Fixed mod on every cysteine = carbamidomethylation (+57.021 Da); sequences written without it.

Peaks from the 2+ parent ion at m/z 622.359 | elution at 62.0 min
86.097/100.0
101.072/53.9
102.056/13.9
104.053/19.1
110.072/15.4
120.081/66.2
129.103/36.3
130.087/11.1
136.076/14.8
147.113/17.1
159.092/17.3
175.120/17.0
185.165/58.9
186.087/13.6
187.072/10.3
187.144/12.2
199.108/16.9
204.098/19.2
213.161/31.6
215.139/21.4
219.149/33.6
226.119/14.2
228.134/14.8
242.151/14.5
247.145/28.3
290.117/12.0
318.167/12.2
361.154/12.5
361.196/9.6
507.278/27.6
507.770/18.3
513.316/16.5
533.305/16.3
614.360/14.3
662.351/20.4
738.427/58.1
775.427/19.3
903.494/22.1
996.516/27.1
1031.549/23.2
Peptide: LVQQLESATVR
Confidence in the match: 99%
Monoisotopic mass: 1242.6932 Da | Share of listed intensity explained: 43% | Bond coverage: 6 of 10 | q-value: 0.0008 | Organism: Nematostella vectensis | Stretches of unproven order: L1-V2, S7-V10
Peaks accounted for:
86.097/100.0 immonium L/I
101.072/53.9 immonium Q
102.056/13.9 immonium E
104.053/19.1 unknown
110.072/15.4 unknown
120.081/66.2 unknown
129.103/36.3 unknown
130.087/11.1 unknown
136.076/14.8 unknown
147.113/17.1 unknown
159.092/17.3 unknown
175.120/17.0 y1
185.165/58.9 a2
186.087/13.6 unknown
187.072/10.3 unknown
187.144/12.2 unknown
199.108/16.9 unknown
204.098/19.2 unknown
213.161/31.6 b2
215.139/21.4 unknown
219.149/33.6 unknown
226.119/14.2 unknown
228.134/14.8 unknown
242.151/14.5 unknown
247.145/28.3 unknown
290.117/12.0 unknown
318.167/12.2 unknown
361.154/12.5 unknown
361.196/9.6 unknown
507.278/27.6 y9-H2O(2+)
507.770/18.3 y9-NH3(2+)
513.316/16.5 unknown
533.305/16.3 y5
614.360/14.3 unknown
662.351/20.4 y6
738.427/58.1 unknown
775.427/19.3 y7
903.494/22.1 y8
996.516/27.1 unknown
1031.549/23.2 y9

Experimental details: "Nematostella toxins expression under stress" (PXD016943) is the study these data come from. Species sampled: Nematostella vectensis. Sample details: material: whole polyps (3 females pooled); strain: North Carolina population; treatment: control (20 °C, normal conditions). Cleaved with trypsin. For these measurements the instrument was Q Exactive and fragmentation was done by HCD.